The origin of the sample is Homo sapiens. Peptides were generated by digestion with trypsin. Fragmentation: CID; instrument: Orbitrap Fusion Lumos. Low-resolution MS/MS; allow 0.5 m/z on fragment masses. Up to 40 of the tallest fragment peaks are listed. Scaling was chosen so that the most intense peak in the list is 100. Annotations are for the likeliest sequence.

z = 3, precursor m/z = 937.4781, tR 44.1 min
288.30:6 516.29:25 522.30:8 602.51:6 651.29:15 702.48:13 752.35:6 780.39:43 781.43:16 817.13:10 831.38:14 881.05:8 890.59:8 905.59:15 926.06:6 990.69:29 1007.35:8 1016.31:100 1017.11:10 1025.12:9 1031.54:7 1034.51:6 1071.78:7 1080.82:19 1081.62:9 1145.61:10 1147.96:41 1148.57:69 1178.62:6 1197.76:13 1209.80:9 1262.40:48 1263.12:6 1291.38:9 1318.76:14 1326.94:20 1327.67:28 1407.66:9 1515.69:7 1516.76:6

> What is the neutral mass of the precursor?
Evaluating 3 × (m/z − 1.00728) gives 2809.412 Da.

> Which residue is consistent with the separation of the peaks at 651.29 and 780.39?
A difference of 129.10 is observed; it matches glutamate (E), residue mass 129.04.

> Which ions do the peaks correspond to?
ion	m/z
y2	288.30
y4	516.29
y7	831.38
y9	1031.54
y10	1178.62
y13	1407.66
y19^2+	1016.31
y20^2+	1080.82
y22^2+	1209.80
b2	522.30
b3	651.29
b4	780.39
b8^2+	602.51
b10^2+	702.48
b13^2+	817.13
b14^2+	890.59
b15^2+	926.06
b16^2+	990.69
b19^2+	1147.96
b20^2+	1197.76
b21^2+	1262.40
b22^2+	1318.76
b17-18^2+	1025.12
a4	752.35

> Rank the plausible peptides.
[TMT6plex]-YEEEPGLRAEASAFAESIDVELR (high, 99%)

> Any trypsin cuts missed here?
Yes: after R8 (1 in all).

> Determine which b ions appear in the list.
b2, b3, b4, b8, b10, b13, b14, b15, b16, b19, b20, b21 and b22.